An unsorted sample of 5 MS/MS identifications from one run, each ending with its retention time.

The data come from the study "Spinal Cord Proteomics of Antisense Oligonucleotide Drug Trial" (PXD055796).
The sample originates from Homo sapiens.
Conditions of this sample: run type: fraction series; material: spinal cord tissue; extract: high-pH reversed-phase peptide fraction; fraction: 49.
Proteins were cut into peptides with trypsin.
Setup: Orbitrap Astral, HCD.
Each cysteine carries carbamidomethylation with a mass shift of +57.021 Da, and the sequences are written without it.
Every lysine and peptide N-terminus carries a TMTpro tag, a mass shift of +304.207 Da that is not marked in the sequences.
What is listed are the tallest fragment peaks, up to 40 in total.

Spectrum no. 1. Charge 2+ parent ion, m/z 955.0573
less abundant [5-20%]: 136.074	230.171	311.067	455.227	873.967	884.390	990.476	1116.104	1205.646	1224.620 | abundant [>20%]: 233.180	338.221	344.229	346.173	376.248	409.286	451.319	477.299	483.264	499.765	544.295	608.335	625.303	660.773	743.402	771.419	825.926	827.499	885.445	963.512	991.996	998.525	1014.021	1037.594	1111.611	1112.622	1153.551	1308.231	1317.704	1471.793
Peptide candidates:
- ATMYNLLAYIK (very high)
Ion assignments: 885.45 [b5], 451.32 [y1], 376.25 [b1], 477.30 [b2], 608.34 [b3], 998.53 [b6], 1111.61 [b7], 136.07 [Imm-Y]
RT: 14.6 min

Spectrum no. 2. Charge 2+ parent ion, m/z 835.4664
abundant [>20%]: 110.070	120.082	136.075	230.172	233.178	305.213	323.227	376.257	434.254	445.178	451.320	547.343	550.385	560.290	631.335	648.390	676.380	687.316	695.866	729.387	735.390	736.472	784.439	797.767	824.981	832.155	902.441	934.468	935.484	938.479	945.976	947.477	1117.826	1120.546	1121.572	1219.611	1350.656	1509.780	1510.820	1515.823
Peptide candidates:
- ELEEEWVK (very high)
Ion assignments: 451.32 [y1], 434.25 [b1], 1120.55 [b6], 676.38 [b3], 736.47 [y3], 1219.61 [b7], 648.39 [a3], 547.34 [b2], 305.21 [tag ion], 550.39 [y2], 934.47 [b5]
RT: 7.8 min

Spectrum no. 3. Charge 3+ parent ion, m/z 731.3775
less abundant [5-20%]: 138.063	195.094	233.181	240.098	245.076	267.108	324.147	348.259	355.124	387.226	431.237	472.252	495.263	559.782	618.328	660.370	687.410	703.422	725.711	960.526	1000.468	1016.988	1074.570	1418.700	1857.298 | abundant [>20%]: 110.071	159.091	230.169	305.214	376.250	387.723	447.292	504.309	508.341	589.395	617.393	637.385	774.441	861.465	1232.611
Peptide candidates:
- AAGIDEQENWHEGK (very high)
Ion assignments: 508.34 [y2], 110.07 [Imm-H], 637.39 [y3], 774.44 [y4], 159.09 [Imm-W], 861.47 [b6], 376.25 [b1], 504.31 [b3], 387.72 [y4²⁺], 617.39 [b4], 447.29 [b2], 1232.61 [b9], 305.21 [tag ion], 1074.57 [y6], 472.25 [y5-NH3²⁺], 267.11 [internal HE], 1418.70 [b10], 348.26 [a1], 245.08 [internal DE], 960.53 [y5], 324.15 [internal WH], 725.71 [prec-NH3³⁺]
RT: 3.3 min

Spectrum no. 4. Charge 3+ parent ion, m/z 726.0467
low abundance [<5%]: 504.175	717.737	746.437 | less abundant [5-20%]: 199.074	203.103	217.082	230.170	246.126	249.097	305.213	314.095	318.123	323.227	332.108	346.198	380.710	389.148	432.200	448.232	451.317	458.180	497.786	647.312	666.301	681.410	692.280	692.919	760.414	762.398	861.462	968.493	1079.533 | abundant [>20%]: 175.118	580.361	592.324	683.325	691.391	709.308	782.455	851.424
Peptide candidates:
- ASEVCLDDTVTTEK (very high)
Ion assignments: 691.39 [b4], 592.32 [b3], 580.36 [y2], 851.42 [b5], 782.46 [y4], 451.32 [y1], 681.41 [y3], 1079.53 [b7], 389.15 [internal EVC], 305.21 [tag ion], 314.10 [internal DDT-H2O], 332.11 [internal DDT], 504.18 [internal CLDD]
RT: 6.2 min

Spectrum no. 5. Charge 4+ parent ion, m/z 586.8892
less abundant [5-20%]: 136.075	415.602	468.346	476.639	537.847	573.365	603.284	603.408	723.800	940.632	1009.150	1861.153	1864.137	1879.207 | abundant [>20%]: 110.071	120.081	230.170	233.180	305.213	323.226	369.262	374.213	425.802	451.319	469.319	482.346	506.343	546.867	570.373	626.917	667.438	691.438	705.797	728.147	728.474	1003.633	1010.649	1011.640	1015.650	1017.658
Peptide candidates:
- KLIELQAGKK (very high)
Ion assignments: 546.87 [b4²⁺], 369.26 [b1²⁺], 667.44 [b6²⁺], 451.32 [y1], 482.35 [b3²⁺], 425.80 [b2²⁺], 626.92 [y6²⁺], 691.44 [y7²⁺], 305.21 [tag ion], 506.34 [y4²⁺], 570.37 [y5²⁺], 603.41 [b5²⁺]
RT: 5.5 min